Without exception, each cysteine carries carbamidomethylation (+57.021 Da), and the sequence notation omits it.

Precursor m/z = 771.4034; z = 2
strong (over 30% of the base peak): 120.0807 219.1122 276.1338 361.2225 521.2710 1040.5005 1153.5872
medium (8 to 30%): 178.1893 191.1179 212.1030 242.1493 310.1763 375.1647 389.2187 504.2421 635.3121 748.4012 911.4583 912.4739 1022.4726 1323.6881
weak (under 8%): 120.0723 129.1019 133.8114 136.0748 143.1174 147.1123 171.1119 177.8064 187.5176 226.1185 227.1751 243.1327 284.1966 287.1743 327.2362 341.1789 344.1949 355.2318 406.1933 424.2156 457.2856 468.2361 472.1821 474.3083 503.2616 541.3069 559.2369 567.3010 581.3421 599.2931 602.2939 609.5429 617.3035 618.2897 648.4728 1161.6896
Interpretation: FAGLLEYLNPNYK
Certainty: 99%
Other possibilities: none
Formula: C74H108N16O20 | Calculated monoisotopic mass: 1540.7926 Da | Precursor mass error: -0.2 ppm | Matched intensity: 85% | Backbone bonds with an ion: 11 of 12 | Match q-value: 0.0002 | Observed mass: 1540.792 Da | Order not shown by the fragments: F1-A2
Ions assigned: Imm-F 120.0807 | y1-H2O 129.1019 | Imm-Y 136.0748 | internal GL-CO 143.1174 | y1 147.1123 | internal GL 171.1119 | a2 191.1179 | internal NP 212.1030 | b2 219.1122 | internal LL 227.1751 | internal AGL 242.1493 | internal LE 243.1327 | b3 276.1338 | internal GLL 284.1966 | y2 310.1763 | internal AGLL 355.2318 | a4 361.2225 | internal PNY 375.1647 | b4 389.2187 | internal LEY 406.1933 | y3 424.2156 | y4-H2O 503.2616 | y4-NH3 504.2421 | y4 521.2710 | y5-NH3 618.2897 | y5 635.3121 | y6 748.4012 | y7 911.4583 | y8 1040.5005 | y9 1153.5872 | y11 1323.6881

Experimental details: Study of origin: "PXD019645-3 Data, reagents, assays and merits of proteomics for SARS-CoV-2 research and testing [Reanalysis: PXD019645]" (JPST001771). Experimental condition: material: cells. The peptides result from digestion with trypsin. Measurements were performed with Orbitrap Fusion Lumos as the instrument.